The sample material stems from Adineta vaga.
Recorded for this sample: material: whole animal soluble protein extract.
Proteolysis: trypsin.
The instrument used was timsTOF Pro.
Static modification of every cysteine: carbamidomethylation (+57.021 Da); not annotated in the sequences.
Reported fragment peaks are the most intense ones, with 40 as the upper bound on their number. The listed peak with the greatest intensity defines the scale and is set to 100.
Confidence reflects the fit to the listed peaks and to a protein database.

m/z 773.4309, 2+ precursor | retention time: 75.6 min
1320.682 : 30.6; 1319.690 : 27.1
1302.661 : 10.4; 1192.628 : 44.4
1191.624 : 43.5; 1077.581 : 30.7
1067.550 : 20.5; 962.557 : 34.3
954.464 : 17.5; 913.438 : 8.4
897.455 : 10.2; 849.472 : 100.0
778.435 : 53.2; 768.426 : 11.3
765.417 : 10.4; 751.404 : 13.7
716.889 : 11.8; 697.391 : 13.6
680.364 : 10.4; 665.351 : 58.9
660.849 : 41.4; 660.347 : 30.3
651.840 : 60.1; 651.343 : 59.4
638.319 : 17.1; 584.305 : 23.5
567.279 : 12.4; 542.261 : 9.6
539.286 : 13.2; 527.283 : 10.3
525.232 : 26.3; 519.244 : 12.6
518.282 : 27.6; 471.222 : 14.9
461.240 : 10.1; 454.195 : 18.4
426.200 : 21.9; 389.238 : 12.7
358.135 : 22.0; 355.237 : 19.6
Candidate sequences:
1. LIQNDIALFELEK: very high, 99%
Monoisotopic mass: 1544.8450 Da
Explained intensity: 79%
Bond coverage: 10 of 12
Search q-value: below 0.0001
Observed mass: 1544.847 Da
Matched peaks: {"y7+": 849.472, "y11-H2O++ M+1": 651.840, "y11-H2O++": 651.343, "y5+": 665.351, "y6+": 778.435, "y10+ M+1": 1192.628, "y10+": 1191.624, "y11++ M+1": 660.849, "y8+": 962.557, "y9+": 1077.581, "y11++": 660.347, "y4+": 518.282, "y11+": 1319.690, "b5+": 584.305, "internal-QND": 358.135, "b3+": 355.237, "internal-IQND": 471.222, "b7-NH3+": 751.404, "b6+": 697.391, "y3+": 389.238, "internal-FELE": 519.244, "b5-NH3+": 567.279, "y12++": 716.889, "b7+": 768.426, "y11-NH3+": 1302.661, "b6-NH3+": 680.364, "internal-ALFE": 461.240}